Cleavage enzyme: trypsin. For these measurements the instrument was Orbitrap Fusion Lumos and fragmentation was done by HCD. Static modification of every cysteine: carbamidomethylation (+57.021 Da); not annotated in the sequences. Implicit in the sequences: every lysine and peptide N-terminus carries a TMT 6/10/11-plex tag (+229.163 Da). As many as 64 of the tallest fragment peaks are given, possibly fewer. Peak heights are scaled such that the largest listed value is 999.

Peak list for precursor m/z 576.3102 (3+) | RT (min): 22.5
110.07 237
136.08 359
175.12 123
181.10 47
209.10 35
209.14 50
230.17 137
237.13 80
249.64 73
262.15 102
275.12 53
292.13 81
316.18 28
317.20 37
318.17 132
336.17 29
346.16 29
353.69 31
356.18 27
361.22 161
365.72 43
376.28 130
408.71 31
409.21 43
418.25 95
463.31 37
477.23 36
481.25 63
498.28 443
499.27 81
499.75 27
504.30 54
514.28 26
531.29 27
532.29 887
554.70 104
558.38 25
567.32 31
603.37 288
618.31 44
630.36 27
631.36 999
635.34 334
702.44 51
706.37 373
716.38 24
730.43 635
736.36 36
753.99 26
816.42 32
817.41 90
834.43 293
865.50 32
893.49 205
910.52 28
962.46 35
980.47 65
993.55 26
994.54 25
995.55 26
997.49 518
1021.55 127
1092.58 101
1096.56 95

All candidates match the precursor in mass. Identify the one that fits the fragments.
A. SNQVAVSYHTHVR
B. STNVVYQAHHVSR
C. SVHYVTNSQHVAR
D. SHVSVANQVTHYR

Answer: B

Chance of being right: 0.99
Peak assignments:
imm H 110.07
imm Y 136.08
y1 175.12
internal AH 209.10
internal HV-CO 209.14
tag ion 230.17
internal HV 237.13
y4++ 249.64
y2 262.15
internal HH 275.12
internal YQ 292.13
b1 317.20
y5++ 318.17
internal AHH 346.16
y6++ 353.69
y3 361.22
y7-H2O++ 408.71
y7-NH3++ 409.21
b2 418.25
y4-NH3 481.25
y4 498.28
a3 504.30
b3-H2O 514.28
b3 532.29
a4 603.37
y5-NH3 618.31
b4 631.36
y5 635.34
a5 702.44
y6 706.37
b5 730.43
y7-H2O 816.42
y7-NH3 817.41
y7 834.43
a6 865.50
b6 893.49
y8-NH3 980.47
a7 993.55
y8 997.49
b7 1021.55
b8 1092.58
y9 1096.56